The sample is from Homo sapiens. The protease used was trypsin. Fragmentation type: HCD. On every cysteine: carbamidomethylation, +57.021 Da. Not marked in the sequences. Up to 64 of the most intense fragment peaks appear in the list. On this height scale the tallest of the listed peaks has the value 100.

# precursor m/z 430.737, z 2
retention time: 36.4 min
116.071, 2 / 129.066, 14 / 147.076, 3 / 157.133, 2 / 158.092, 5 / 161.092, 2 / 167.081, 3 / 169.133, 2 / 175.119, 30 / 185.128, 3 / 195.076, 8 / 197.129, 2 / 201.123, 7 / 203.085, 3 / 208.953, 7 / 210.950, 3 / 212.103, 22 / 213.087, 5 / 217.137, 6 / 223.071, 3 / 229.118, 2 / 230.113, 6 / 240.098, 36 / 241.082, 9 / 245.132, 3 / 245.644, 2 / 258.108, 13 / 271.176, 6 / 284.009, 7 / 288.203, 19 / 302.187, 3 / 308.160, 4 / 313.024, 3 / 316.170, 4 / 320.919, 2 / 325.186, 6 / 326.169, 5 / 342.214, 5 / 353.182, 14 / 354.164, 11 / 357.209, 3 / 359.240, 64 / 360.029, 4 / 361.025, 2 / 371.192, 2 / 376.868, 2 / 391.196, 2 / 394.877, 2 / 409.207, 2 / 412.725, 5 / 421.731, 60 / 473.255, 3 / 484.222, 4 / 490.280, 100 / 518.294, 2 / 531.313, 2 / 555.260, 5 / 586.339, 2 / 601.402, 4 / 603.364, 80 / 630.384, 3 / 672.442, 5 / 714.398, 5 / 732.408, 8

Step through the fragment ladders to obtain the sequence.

Precursor record: m/z 430.737 | charge 2+ | neutral mass 859.459 Da.

Starting from water plus a proton (19.018), the y series reads from the C-terminus:
y1 175.119: +156.101 = R
y2 288.203: +113.084 = L/I
y3 359.240: +71.037 = A
y4 490.280: +131.040 = M
y5 603.364: +113.084 = L/I
y6 732.408: +129.044 = tentatively E
Interval from the last y ion to the full peptide (MH+): 128.06 = Q

Start at 1.007 (a proton) and follow the b series from the N-terminus:
b2 258.108: +257.101 = possibly A + W, or C(+57.02) + P, or E + Q
b3 371.192: +113.084 = L/I

Sequence with mass gaps: Q[129.044]LMALR. Read L as L or I.

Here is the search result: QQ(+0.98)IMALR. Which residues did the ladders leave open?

The gap of 129.044 is Q(+0.98), calculated 129.043.
Whole peptide: calculated 859.459 Da, measured 859.459.

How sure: good, 90%
Could also be: Q(+0.98)QIMALR - speculative, 10%
Peak identities, taking the likeliest candidate: 175.12 -> y1, 288.20 -> y2, 359.24 -> y3, 490.28 -> y4, 245.64 -> y4^2, 603.36 -> y5, 302.19 -> y5^2, 732.41 -> y6, 258.11 -> b2, 371.19 -> b3, 158.09 -> y1-NH3, 271.18 -> y2-NH3, 342.21 -> y3-NH3, 473.26 -> y4-NH3, 586.34 -> y5-NH3, 240.10 -> b2-H2O, 241.08 -> b2-NH3, 353.18 -> b3-H2O, 354.16 -> b3-NH3, 484.22 -> b4-H2O, 555.26 -> b5-H2O, 230.11 -> a2, 421.73 -> parent-H2O^2, 157.13 -> AL-CO internal, 185.13 -> AL internal, 203.09 -> MA internal, 217.14 -> IM-CO internal, 245.13 -> IM internal, 316.17 -> IMA internal